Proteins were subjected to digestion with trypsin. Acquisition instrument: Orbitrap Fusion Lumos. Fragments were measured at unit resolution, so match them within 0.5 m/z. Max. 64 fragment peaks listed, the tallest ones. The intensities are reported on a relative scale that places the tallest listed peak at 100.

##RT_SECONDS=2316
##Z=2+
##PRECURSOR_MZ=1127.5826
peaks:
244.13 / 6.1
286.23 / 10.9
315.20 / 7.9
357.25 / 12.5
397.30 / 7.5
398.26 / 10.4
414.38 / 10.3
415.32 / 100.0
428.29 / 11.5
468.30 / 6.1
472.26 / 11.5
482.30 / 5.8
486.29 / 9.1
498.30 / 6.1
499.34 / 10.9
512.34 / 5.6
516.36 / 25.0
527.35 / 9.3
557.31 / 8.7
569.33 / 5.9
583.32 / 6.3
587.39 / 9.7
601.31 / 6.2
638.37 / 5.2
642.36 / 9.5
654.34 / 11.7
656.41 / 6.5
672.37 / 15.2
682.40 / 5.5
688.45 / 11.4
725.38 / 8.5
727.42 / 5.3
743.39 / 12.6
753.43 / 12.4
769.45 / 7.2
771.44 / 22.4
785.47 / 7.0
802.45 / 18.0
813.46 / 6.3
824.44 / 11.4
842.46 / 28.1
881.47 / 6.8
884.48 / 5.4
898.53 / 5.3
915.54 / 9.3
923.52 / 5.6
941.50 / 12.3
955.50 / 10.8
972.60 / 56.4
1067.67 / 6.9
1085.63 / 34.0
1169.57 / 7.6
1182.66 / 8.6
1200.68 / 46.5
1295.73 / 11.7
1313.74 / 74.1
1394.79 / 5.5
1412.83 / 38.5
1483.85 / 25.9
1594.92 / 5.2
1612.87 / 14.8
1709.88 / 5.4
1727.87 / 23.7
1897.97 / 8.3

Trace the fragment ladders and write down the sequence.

With a charge of 2+, the precursor at m/z 1127.5826 amounts to 2253.151 Da as a neutral molecule.

The y-ion series, read from the C-terminus, with a start of 19.018 (water plus a proton):
y ion 415.32: +396.30 = an unresolved gap
y ion 516.36: +101.04 = T
y ion 587.39: +71.03 = A
y ion 688.45: +101.06 = T
y ion 802.45: +114.00 = N
y ion 915.54: +113.09 = L/I
y ion 972.60: +57.06 = G
y ion 1085.63: +113.03 = L/I
y ion 1200.68: +115.05 = D
y ion 1313.74: +113.06 = L/I
y ion 1412.83: +99.09 = V
y ion 1483.85: +71.02 = A
y ion 1612.87: +129.02 = E
y ion 1727.87: +115.00 = D
y ion 1897.97: +170.10 = a gap (could be A + V, or G + L/I, in either order)
Final y -> MH+: 356.19 = an unresolved gap

b series, read from the N-terminus, starting from a proton (1.007):
b ion 286.23: +285.22 = a gap (could be E + R, or V + W, in either order)
b ion 357.25: +71.02 = A
b ion 414.38: +57.13 = G
b ion 527.35: +112.97 = L/I
b ion 642.36: +115.01 = D
b ion 771.44: +129.08 = E
b ion 842.46: +71.02 = A
b ion 941.50: +99.04 = V
b ion 1169.57: +228.07 = a gap (could be D + L/I, or E + V, or M + P, or N + N, in either order)

What the steps support is <gap 285.22>AGLDEAVLDLGLNTAT<gap 396.30>; they leave the rest open. L stands for leucine or isoleucine, which have the same mass.

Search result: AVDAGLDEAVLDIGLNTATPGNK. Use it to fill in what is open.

285.22: AVD, 285.132 by calculation
396.30: PGNK, 396.212 by calculation
The peptide's calculated mass is 2253.149 Da.

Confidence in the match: 99%
Peak identities:
y2-NH3: 244.13
b3: 286.23
b4: 357.25
y4-H2O: 397.30
y4-NH3: 398.26
b5: 414.38
y4: 415.32
y5-H2O: 498.30
a6 or y5-NH3: 499.34
y5: 516.36
b6: 527.35
y6-H2O: 569.33
y6: 587.39
b7: 642.36
y7: 688.45
a8: 743.39
b8-H2O: 753.43
b8: 771.44
y8-NH3: 785.47
y8: 802.45
b9-H2O: 824.44
b9: 842.46
y9-NH3: 898.53
y9: 915.54
b10-H2O: 923.52
b10: 941.50
y10-NH3: 955.50
y10: 972.60
y11-H2O: 1067.67
y11: 1085.63
b12: 1169.57
y12-H2O: 1182.66
y12: 1200.68
y13-H2O: 1295.73
y13: 1313.74
y14-H2O: 1394.79
y14: 1412.83
y15: 1483.85
y16-H2O: 1594.92
y16: 1612.87
y17-H2O: 1709.88
y17: 1727.87
y19: 1897.97